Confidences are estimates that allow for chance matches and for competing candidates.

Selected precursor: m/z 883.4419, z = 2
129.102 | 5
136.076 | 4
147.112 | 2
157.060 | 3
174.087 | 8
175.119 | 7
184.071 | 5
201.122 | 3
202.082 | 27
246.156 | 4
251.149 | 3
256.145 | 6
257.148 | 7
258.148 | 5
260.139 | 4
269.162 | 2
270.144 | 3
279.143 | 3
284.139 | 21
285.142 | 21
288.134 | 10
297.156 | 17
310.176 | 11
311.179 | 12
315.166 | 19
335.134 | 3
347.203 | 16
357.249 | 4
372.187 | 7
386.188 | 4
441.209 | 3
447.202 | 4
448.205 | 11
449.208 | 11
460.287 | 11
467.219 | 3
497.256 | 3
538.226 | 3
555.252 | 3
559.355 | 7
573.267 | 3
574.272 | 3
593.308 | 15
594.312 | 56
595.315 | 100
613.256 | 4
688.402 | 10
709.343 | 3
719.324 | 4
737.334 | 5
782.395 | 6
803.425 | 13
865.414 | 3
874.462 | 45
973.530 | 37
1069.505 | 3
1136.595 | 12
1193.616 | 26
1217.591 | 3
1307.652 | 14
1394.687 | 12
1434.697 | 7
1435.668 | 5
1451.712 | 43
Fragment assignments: 175.119: y1 +R, 246.156: y2 +A, 347.203: y3 +T, 460.287: y4 +I, 559.355: y5 +V, 688.402: y6 +E, 803.425: y7 +D, 874.462: y8 +A, 973.530: y9 +V, 1136.595: y10 +Y, 1193.616: y11 +G, 1307.652: y12 +N, 1394.687: y13 +S, 1451.712: y14 +G, 202.082: b2 +NS, 315.166: b3 +I, 372.187: b4 +G, 573.267: b6 +SN, 1434.697: y14-NH3, 184.071: b2-H2O, 297.156: b3-H2O, 441.209: b5-H2O, 555.252: b6-H2O, 613.256: b7-NH3, 174.087: a2, 201.122: int. SI, 335.134: int. NGY, 136.076: imm(Y)
Match: NSIGSNGYVADEVITAR
Estimated probability: 99%
Other contenders: n/a
Mods: none; Elemental formula: C74H120N22O28; Monoisotopic mass: 1764.8642 Da; Error: +2.8 ppm; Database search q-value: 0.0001; Protein match: Cytosol aminopeptidase domain-containing protein (PSYICH_LOCUS10985, A0A9P0D4G5); Protein positions: 390-406; Species: Psylliodes chrysocephalus; Measured neutral mass: 1764.869 Da; Residues the ladder does not order: N1-S2

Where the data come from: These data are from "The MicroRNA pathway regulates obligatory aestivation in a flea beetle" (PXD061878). Sample from Psylliodes chrysocephalus. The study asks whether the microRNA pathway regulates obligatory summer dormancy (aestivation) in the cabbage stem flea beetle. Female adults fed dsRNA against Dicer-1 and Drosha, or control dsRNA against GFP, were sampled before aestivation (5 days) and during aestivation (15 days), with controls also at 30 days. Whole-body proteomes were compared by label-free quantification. Sample conditions: material: whole body, adult females (pool of 4). The peptides come from proteins digested with trypsin. Precursors were fragmented using HCD; instrument: Q Exactive.